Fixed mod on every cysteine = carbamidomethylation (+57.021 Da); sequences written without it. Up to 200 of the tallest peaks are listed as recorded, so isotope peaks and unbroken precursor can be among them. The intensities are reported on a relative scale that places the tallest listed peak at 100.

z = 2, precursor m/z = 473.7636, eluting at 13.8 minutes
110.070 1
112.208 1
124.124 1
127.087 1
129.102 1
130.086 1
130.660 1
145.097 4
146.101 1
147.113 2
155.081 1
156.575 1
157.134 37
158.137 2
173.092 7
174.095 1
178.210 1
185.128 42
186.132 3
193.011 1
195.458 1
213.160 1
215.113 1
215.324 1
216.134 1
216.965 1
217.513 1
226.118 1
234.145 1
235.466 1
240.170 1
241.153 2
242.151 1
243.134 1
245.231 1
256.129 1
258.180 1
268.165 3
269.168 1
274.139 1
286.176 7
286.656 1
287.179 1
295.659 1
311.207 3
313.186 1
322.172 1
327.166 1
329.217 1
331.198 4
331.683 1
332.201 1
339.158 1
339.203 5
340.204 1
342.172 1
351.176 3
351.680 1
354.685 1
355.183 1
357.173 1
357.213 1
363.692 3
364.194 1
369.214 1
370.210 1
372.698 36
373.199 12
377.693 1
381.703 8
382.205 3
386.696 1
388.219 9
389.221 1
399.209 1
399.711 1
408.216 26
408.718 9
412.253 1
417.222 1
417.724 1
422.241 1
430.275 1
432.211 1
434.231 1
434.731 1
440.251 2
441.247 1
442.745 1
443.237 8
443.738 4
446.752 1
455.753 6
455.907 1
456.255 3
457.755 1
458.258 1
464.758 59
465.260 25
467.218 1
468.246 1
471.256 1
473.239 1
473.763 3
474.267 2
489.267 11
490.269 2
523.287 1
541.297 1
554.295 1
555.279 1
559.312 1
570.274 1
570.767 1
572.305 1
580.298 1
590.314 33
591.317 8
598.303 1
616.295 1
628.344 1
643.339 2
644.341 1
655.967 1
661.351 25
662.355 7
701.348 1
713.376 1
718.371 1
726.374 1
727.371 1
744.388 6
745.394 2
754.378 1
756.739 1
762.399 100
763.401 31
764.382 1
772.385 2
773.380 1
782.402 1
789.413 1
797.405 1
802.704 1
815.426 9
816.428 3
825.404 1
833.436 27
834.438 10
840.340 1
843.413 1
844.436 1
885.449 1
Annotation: 147.11 [y1] | 234.15 [y2] | 331.20 [y3] | 388.22 [y4] | 489.27 [y5] | 590.31 [y6] | 295.66 [y6++] | 661.35 [y7] | 762.40 [y8] | 381.70 [y8++] | 833.44 [y9] | 417.22 [y9++] | 185.13 [b2] | 286.18 [b3] | 357.21 [b4] | 458.26 [b5] | 559.31 [b6] | 713.38 [b8] | 129.10 [y1-H2O] | 130.09 [y1-NH3] | 216.13 [y2-H2O] | 313.19 [y3-H2O] | 370.21 [y4-H2O] | 471.26 [y5-H2O] | 572.31 [y6-H2O] | 286.66 [y6-H2O++] | 643.34 [y7-H2O] | 322.17 [y7-H2O++] | 744.39 [y8-H2O] | 372.70 [y8-H2O++] | 815.43 [y9-H2O] | 408.22 [y9-H2O++] | 268.17 [b3-H2O] | 339.20 [b4-H2O] | 440.25 [b5-H2O] | 541.30 [b6-H2O] | 782.40 [b9-H2O] | 157.13 [a2] | 258.18 [a3] | 329.22 [a4] | 464.76 [p-H2O++] | 473.76 [p++] | 127.09 [int GP-CO] | 145.10 [int AT-CO] | 155.08 [int GP] | 173.09 [int AT] | 256.13 [int TGP] | 274.14 [int TAT] | 146.10 [int AT-CO isotope] | 158.14 [a2 isotope] | 174.10 [int AT isotope] | 186.13 [b2 isotope] | 269.17 [b3-H2O isotope] | 287.18 [b3 isotope] | 332.20 [y3 isotope] | 340.20 [b4-H2O isotope] | 373.20 [y8-H2O++ isotope] | 382.21 [y8++ isotope] | 389.22 [y4 isotope] | 408.72 [y9-H2O++ isotope] | 417.72 [y9++ isotope] | 465.26 [p-H2O++ isotope] | 474.27 [p++ isotope] | 490.27 [y5 isotope] | 591.32 [y6 isotope] | 644.34 [y7-H2O isotope] | 662.36 [y7 isotope] | 745.39 [y8-H2O isotope] | 763.40 [y8 isotope] | 816.43 [y9-H2O isotope] | 834.44 [y9 isotope]
Leading candidate: LATATTGPSK (99%)
Mods: none | Monoisotopic mass: 945.5131 Da | Backbone bonds with an ion: 9 of 9 | Measured neutral mass: 945.513 Da | Order taken from the database: none

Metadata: Sample details: run type: standard. Ions fragmented via HCD. Material: synthetic peptides.